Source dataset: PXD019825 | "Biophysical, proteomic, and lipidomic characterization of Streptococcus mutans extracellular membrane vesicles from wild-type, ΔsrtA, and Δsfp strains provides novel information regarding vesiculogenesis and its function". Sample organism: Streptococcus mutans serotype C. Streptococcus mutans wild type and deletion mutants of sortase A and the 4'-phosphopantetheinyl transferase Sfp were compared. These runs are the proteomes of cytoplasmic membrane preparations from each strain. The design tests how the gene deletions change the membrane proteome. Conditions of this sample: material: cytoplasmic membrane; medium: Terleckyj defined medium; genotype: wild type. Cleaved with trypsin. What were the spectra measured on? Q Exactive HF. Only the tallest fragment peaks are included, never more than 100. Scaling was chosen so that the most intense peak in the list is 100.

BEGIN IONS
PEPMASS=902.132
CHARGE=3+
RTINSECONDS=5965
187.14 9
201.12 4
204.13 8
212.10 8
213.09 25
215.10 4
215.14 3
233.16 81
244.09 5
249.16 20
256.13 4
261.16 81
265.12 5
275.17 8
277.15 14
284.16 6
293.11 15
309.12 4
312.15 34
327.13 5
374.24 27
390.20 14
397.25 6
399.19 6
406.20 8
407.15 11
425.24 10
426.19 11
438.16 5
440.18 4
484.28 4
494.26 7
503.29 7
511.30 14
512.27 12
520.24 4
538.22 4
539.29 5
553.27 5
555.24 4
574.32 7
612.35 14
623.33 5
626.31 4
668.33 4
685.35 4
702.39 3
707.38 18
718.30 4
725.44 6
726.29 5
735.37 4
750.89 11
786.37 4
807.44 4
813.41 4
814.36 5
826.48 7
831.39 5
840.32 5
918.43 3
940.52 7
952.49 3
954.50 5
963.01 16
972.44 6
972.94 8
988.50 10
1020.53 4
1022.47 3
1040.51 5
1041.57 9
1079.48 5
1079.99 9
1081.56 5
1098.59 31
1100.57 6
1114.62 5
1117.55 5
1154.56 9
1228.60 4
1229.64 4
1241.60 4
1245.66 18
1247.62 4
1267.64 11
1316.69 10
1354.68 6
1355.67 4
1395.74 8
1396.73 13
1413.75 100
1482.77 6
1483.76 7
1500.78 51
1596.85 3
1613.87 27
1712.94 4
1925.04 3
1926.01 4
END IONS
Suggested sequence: FIIYENPDVLSPAFGTNTLTHNIK
Assignment confidence: probable, 90%
PTMs: none
Elemental formula: C125H190N30O37
Calculated monoisotopic mass: 2703.3908 Da
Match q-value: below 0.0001
Measured neutral mass: 2703.374 Da
Annotated peaks: y4 at 511.30, y5 at 612.35, y6 at 725.44, y7 at 826.48, y8 at 940.52, y9 at 1041.57, y10 at 1098.59, y11 at 1245.66, y11^2 at 623.33, y12 at 1316.69, y13 at 1413.75, y13^2 at 707.38, y14 at 1500.78, y14^2 at 750.89, y15 at 1613.87, y15^2 at 807.44, y16 at 1712.94, y18^2 at 963.01, b2 at 261.16, b3 at 374.24, y10-17 at 1081.56, y13-18 at 1395.74, y13-17 at 1396.73, y14-18 at 1482.77, y14-17 at 1483.76, y15-17 at 1596.85, y18-17^2 at 954.50, a2 at 233.16, int(TL-28) at 187.14, int(LS) at 201.12, int(NP) at 212.10, int(PD) at 213.09, int(DV) at 215.10, int(TL) at 215.14, int(IY-28) at 249.16, int(SPA) at 256.13, int(YE-28) at 265.12, int(IY) at 277.15, int(YE) at 293.11, int(PDV) at 312.15, int(NPD) at 327.13, int(VLSP) at 397.25, int(IYE) at 406.20, int(YEN) at 407.15, int(PDVL) at 425.24, int(PDVLS) at 512.27, int(IYEN) at 520.24
Likely also present: HGESEWNKANLFTGWADVDLSEEGTQQAIDAGK, charge 4, m/z 901.67; its peaks: y2 at 204.13, y3 at 275.17, y4 at 390.20, y5 at 503.29, y6 at 574.32, y10 at 988.50, y11 at 1117.55